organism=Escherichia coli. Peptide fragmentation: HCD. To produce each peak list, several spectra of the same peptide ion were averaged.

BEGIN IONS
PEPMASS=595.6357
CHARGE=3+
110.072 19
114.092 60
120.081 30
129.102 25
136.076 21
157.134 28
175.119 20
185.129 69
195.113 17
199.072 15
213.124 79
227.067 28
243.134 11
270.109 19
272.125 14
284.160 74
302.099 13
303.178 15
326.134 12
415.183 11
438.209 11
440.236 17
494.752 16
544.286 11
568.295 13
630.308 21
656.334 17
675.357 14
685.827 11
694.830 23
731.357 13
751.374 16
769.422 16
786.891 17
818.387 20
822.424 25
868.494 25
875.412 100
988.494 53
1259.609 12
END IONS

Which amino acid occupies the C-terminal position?
Arginine, written R.

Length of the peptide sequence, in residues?
17 residues long.

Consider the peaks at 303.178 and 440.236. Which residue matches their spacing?
The step is 137.058; histidine (H) has residue mass 137.059 and matches it.

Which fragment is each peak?
110.072 -> H immonium, 114.092 -> a1, 136.076 -> Y immonium, 175.119 -> y1, 185.129 -> a2, 195.113 -> b2-H2O, 213.124 -> b2, 243.134 -> int. LE, 272.125 -> int. GDV, 284.160 -> b3, 302.099 -> int. EGD, 303.178 -> y3, 415.183 -> int. LEGD, 438.209 -> y8++, 440.236 -> y4, 494.752 -> y9++, 544.286 -> y10++, 568.295 -> y5, 630.308 -> y12++, 685.827 -> y13-H2O++, 694.830 -> y13++, 731.357 -> y6, 751.374 -> y14++, 786.891 -> y15++, 818.387 -> y7, 875.412 -> y8, 988.494 -> y9, 1259.609 -> y12

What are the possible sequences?
[Acetyl]-VAALEGDVLGSYQHGAR
Est. probability: 99%
Alternative assignments: none close

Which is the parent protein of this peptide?
Elongation factor Ts (tsf, P0A6P1), residues 135 to 151.

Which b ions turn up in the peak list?
b2 and b3.